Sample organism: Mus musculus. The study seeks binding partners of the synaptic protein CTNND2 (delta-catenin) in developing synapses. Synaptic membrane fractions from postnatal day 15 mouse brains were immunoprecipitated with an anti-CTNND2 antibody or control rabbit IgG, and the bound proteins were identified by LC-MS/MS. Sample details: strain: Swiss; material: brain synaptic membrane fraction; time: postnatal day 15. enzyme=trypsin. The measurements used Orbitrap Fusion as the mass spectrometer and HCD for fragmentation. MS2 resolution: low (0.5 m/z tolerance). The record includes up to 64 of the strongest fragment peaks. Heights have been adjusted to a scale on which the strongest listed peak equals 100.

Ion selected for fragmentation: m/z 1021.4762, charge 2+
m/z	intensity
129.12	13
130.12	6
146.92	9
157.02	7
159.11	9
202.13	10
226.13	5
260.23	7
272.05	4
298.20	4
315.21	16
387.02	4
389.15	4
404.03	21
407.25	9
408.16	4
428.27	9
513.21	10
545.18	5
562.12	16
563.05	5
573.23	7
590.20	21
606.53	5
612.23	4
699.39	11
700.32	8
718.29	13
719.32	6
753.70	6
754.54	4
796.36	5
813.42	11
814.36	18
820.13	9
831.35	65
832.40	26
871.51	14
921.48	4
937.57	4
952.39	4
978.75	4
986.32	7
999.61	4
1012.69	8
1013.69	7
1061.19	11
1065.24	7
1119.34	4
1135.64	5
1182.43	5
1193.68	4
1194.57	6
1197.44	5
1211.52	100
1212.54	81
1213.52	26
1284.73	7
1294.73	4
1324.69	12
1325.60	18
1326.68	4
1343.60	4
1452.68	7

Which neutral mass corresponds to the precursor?
Take the m/z, subtract 1.00728, multiply what remains by 2, and you get 2040.938 Da.

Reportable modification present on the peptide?
The answer is no.

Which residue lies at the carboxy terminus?
Lysine, written K.

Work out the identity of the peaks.
146.92 (y(1)), 260.23 (y(2)), 407.25 (y(3)), 699.39 (y(5)), 871.51 (y(7)), 986.32 (y(8)), 1211.52 (y(10)), 1324.69 (y(11)), 1452.68 (y(12)), 820.13 (y(13)^2), 202.13 (b(2)), 404.03 (b(4)), 590.20 (b(5)), 718.29 (b(6)), 831.35 (b(7)), 1343.60 (b(12)), 129.12 (y(1)-H2O), 389.15 (y(3)-H2O), 796.36 (y(6)-H2O), 1194.57 (y(10)-NH3), 272.05 (b(3)-NH3), 387.02 (b(4)-NH3), 573.23 (b(5)-NH3), 813.42 (b(7)-H2O), 1325.60 (b(12)-H2O), 562.12 (a(5)), 814.36 (y(6) or b(7)-NH3), 1012.69 (precursor-H2O^2), 159.11 (imm(W)), 719.32 (b(6) isotope), 832.40 (b(7) isotope), 1212.54 (y(10) isotope)

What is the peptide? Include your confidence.
NSSDWKIPQDGDYEFLK
Certainty: near certain, 99%
Other contenders: n/a

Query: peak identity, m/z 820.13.
For m/z 820.13, the assignment is y(13)^2: the last 13 residues (WKIPQDGDYEFLK), charge 2+.

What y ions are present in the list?
y1, y2, y3, y5, y7, y8, y10, y11, y12 and y13.

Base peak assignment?
The identity of the m/z 1211.52 peak is y(10): the last 10 residues (PQDGDYEFLK), charge 1+.